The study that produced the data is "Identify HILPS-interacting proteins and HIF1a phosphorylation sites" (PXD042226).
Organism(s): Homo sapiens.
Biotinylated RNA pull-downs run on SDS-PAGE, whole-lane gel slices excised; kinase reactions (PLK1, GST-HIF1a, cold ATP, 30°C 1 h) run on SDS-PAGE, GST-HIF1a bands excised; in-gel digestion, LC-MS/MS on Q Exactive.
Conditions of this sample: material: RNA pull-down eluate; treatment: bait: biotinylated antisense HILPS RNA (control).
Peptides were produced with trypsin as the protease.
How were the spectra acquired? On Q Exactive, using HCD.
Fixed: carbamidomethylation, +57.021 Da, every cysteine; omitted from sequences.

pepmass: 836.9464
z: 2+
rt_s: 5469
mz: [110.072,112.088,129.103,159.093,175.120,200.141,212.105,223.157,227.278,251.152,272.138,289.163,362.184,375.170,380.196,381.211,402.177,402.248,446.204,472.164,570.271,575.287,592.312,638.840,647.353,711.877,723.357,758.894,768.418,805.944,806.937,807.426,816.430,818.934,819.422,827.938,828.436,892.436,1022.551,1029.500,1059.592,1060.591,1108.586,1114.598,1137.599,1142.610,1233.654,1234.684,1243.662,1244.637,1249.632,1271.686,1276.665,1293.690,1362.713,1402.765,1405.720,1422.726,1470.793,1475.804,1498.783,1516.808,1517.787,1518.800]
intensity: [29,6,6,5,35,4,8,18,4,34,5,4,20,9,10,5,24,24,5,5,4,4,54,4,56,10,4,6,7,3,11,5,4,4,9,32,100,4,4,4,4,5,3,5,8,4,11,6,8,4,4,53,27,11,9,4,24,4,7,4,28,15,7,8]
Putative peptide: no confident match
Measured neutral mass: 1671.878 Da